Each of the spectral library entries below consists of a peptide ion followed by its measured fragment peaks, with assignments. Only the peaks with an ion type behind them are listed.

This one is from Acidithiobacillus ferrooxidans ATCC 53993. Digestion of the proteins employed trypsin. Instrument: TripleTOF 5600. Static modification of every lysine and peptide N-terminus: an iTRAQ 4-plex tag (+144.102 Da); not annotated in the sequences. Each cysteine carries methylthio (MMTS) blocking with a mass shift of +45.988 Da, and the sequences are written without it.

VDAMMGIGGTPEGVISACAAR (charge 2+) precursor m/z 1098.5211
    317.194 6 y3
    359.203 40 b2
    402.237 7 a3
    430.242 62 b3
    466.193 10 y4
    533.280 20 a4
    561.276 52 b4
    624.262 9 y6
    664.320 7 a5
    692.314 23 b5
    737.333 11 y7
    749.343 56 b6
    862.422 29 b7
    893.426 22 y9
    919.446 11 b8
    976.448 7 b9
    1059.502 7 b10-H2O
    1077.509 12 b10
    1101.533 7 y11-H2O
    1119.519 57 y11
    1220.557 9 y12
    1259.598 4 y13-H2O
    1277.591 30 y13
    1316.584 8 y14-H2O
    1334.612 100 y14
    1447.689 19 y15
    1459.675 7 b14
    1486.691 4 y16-H2O
    1504.721 71 y16
    1635.748 54 y17
    1766.817 16 y18
P(correct): 99%

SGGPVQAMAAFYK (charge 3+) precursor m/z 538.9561
    291.214 100 y1
    346.187 69 b3
    454.279 46 y2
    542.303 57 b5
    601.345 33 y3
    670.362 33 b6
    672.371 18 y4
    743.411 25 y5
P(correct): 99%

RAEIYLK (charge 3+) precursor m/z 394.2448
    284.182 34 y3++
    291.218 99 y1
    301.215 13 b1
    344.257 6 a2
    355.226 17 b2-NH3
    372.247 6 b2
    404.296 89 y2
    473.298 99 a3
    483.284 5 b3-H2O
    484.260 39 b3-NH3
    501.291 100 b3
    567.365 21 y3
    596.371 4 b4-H2O
    597.356 13 b4-NH3
    614.375 30 b4
P(correct): 99%